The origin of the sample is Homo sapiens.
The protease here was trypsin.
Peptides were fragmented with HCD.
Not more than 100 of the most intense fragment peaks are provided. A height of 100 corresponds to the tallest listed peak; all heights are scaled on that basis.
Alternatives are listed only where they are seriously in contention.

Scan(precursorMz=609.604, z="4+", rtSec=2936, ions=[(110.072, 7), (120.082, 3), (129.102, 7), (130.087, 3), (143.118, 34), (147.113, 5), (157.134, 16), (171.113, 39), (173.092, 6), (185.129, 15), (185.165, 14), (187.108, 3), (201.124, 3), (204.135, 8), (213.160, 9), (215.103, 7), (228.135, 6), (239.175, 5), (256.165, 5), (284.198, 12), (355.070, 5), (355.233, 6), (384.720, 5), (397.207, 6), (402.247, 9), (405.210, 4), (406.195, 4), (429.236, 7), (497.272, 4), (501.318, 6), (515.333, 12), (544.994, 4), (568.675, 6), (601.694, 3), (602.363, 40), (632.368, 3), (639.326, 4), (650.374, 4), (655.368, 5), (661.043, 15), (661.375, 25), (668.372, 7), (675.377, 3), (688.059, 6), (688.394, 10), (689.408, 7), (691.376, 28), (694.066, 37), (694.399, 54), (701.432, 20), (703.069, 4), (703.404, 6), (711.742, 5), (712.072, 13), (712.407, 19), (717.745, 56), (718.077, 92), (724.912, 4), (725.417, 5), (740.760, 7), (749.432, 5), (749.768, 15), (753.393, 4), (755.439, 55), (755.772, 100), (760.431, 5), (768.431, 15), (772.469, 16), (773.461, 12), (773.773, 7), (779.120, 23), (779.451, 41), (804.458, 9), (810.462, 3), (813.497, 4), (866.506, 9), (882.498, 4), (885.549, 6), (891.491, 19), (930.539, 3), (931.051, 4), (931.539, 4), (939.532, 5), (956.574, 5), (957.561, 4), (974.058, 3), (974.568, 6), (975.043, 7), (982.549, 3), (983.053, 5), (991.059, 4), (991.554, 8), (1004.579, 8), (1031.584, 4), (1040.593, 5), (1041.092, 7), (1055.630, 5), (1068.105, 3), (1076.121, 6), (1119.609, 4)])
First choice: VALAVSLN[Deamidated]LRTFLRLQPHSNGK
Match confidence: 50%
Not ruled out: VALAVSLNLRTFLRLQ[Deamidated]PHSNGK - 25%; VALAVSLNLRTFLRLQPHSN[Deamidated]GK - 20%
Organism: Homo sapiens | Observed mass: 2434.387 Da
Interpreted peaks for the leading candidate: {"y1": 147.113, "y2": 204.135, "y4": 405.210, "y6": 639.326, "y15^2": 891.491, "y16^3": 632.368, "y17^2": 991.554, "y17^3": 661.375, "y18^2": 1041.092, "y18^3": 694.399, "y19^3": 718.077, "y20^3": 755.772, "y21^3": 779.451, "b2": 171.113, "b3": 284.198, "b4": 355.233, "y1-18": 129.102, "y1-17": 130.087, "y2-17": 187.108, "y13-18^2": 768.431, "y15-18^2": 882.498, "y16-17^2": 939.532, "y17-18^2": 982.549, "y17-17^2": 983.053, "y19-17^2": 1068.105, "a2": 143.118, "AL-28 internal": 157.134, "AL internal": 185.129, "SL internal": 201.124, "ALA internal": 256.165, "SLN[Deamidated]L internal": 429.236, "immonium H": 110.072, "immonium F": 120.082}